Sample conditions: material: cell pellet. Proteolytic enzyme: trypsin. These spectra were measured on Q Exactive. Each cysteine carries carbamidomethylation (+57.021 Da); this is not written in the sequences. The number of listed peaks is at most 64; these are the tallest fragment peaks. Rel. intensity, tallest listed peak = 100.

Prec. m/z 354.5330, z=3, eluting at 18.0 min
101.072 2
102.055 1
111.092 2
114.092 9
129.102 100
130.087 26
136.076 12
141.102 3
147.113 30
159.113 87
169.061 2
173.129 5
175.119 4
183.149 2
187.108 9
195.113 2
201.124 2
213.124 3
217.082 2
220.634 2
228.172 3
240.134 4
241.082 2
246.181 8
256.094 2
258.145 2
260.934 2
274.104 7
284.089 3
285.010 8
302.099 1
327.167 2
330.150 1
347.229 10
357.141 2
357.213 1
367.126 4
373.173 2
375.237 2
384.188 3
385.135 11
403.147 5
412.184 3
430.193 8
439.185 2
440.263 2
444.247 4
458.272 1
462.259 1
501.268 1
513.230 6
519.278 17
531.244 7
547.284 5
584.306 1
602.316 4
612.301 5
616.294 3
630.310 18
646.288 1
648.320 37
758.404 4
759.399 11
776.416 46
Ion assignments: E immonium at 102.06 | y1-H2O at 129.10 | y1-NH3 at 130.09 | y1 at 147.11 | a2 at 159.11 | internal-TV-CO at 173.13 | b2 at 187.11 | internal-TV at 201.12 | internal-DT at 217.08 | y2-H2O at 228.17 | internal-KE-H2O at 240.13 | y2 at 246.18 | internal-GDT-H2O at 256.09 | internal-KE at 258.15 | internal-GDT at 274.10 | internal-EGD-H2O at 284.09 | internal-EGD at 302.10 | y3 at 347.23 | internal-VKE at 357.21 | internal-GDTV at 373.17 | internal-EGDT at 403.15 | internal-KEGD at 430.19 | y4-H2O at 444.25 | y4 at 462.26 | y5-H2O at 501.27 | y5 at 519.28 | y6-H2O at 630.31 | y6 at 648.32 | y7-H2O at 758.40 | y7 at 776.42
Proposed sequence: VSVKEGDTVK (99%)
PTMs: none | Calculated monoisotopic mass: 1060.5764 Da | Precursor mass error: +0.7 ppm | Explained intensity: 78% | Protein match: Efflux RND transporter periplasmic adaptor subunit (FUT82_12195, A0A0B7GRZ7) | Location: 85-94 | Observed mass: 1060.577 Da | Stretches of unproven order: V1-S2